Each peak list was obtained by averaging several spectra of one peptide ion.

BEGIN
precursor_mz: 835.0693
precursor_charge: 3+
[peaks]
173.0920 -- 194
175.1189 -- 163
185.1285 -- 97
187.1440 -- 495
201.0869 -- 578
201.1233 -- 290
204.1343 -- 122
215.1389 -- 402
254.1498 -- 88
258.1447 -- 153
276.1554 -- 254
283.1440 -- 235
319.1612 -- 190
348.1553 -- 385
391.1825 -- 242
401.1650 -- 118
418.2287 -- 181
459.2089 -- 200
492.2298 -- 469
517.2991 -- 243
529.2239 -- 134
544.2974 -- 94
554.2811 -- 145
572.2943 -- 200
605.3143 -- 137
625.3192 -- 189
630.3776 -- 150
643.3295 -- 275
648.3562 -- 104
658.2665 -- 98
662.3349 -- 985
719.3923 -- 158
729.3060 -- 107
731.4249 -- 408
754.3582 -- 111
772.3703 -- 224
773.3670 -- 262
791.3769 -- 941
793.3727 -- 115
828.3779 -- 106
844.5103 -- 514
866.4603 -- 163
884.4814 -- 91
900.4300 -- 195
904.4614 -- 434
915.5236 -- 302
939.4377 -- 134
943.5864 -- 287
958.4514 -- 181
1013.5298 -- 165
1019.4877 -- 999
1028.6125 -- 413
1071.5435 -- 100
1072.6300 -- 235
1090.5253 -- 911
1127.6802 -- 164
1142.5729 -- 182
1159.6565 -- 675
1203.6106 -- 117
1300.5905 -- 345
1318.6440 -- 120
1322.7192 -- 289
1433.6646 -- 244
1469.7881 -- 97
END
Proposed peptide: TLEDLAEQGIDDLADIEGLTDEK
Probability correct: 99%
Modifications: none
Matched intensity: 59%
Bonds covered: 18 of 22
Order taken from the database: T1-L2, E3-D4, G9-I10, E22-K23
What each peak is: internal-AE-CO 173.0920; internal-LA 185.1285; a2 187.1440; internal-AE 201.0869; b2 215.1389; y2-H2O 258.1447; y2 276.1554; y3 391.1825; internal-GIDD 401.1650; b4 459.2089; y4 492.2298; a5 544.2974; b5-H2O 554.2811; b5 572.2943; y5 605.3143; b6-H2O 625.3192; b6 643.3295; y6 662.3349; b7-H2O 754.3582; b7 772.3703; y7-H2O 773.3670; y7 791.3769; b8 900.4300; y8 904.4614; b9-H2O 939.4377; y9 1019.4877; y10 1090.5253; y11 1203.6106; b12 1300.5905; y12 1318.6440; y13 1433.6646

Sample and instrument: The specimen is from Escherichia coli. Spectra were acquired by HCD fragmentation.